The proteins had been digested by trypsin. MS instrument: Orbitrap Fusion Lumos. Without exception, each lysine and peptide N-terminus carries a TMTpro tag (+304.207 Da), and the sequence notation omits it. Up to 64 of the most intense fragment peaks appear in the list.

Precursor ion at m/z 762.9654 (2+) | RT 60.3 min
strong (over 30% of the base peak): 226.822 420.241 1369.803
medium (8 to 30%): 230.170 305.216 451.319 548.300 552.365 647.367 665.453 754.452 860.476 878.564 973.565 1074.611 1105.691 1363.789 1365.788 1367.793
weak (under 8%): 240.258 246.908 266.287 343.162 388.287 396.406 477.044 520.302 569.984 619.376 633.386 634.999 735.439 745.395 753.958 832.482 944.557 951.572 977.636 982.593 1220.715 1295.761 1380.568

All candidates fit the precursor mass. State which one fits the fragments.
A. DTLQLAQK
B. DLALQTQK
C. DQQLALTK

The peptide is DQQLALTK (C). Totals of matched b and y ions: 4 for A, 4 for B and 10 for C.

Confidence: almost certain
Marked peaks: 451.319 (y1), 552.365 (y2), 665.453 (y3), 977.636 (y6), 1105.691 (y7), 420.241 (b1), 548.300 (b2), 860.476 (b5), 973.565 (b6), 1074.611 (b7), 520.302 (a2), 832.482 (a5), 753.958 (p-H2O++), 754.452 (p-NH3++), 305.216 (intact tag)